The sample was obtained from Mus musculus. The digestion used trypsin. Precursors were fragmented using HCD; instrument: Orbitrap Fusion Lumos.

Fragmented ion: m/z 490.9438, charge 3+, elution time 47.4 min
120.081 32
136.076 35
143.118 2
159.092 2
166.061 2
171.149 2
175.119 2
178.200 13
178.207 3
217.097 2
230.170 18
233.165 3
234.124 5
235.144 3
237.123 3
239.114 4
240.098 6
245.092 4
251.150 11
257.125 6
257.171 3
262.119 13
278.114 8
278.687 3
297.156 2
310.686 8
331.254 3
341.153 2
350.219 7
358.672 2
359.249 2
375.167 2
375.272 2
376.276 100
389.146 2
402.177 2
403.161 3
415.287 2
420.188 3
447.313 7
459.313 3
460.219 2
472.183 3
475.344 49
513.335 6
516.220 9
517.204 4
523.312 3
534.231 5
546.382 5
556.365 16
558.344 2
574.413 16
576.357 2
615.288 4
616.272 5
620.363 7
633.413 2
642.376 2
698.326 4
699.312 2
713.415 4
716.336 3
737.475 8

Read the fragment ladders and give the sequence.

The precursor at m/z 490.9438 with charge 3+ has a neutral mass of 1469.810 Da.

Starting from water plus a proton (19.018), the y series reads from the C-terminus:
y1 376.276: +357.258 = K(+229.16)
y2 475.344: +99.068 = V
y3 574.413: +99.069 = V
y4 737.475: +163.062 = Y
MH+ minus the last y ion: 733.34 = a stretch that the mass alone does not identify

b ions in order from the N-terminus, measured from a proton (1.007):
b2 257.125: +256.118 = possibly Q + Q
b3 420.188: +163.063 = Y
b4 534.231: +114.043 = N

Across the two ladders, b 534.231 to the complement of y 737.475: 200.12 = a gap that could be L/I + S, or T + V

These steps get as far as (256.118 Da)YN(200.12 Da)YVVK[+229.1629], leaving the gaps open.

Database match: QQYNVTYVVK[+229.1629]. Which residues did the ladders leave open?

Gap 256.118 -> QQ (256.117)
Gap 200.12 -> VT (200.116)
The peptide's calculated mass is 1469.808 Da.

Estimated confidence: firm
Ion assignments:
376.276,y1
475.344,y2
136.076,Y immonium
230.170,cleaved tag
574.413,y3
516.220,b4-18
278.114,YN internal
737.475,y4
257.125,b2
240.098,b2-17
534.231,b4
616.272,b5-17
239.114,b2-18
615.288,b5-18
517.204,b4-17
403.161,b3-17
420.188,b3
716.336,b6-18
402.177,b3-18
359.249,y1-17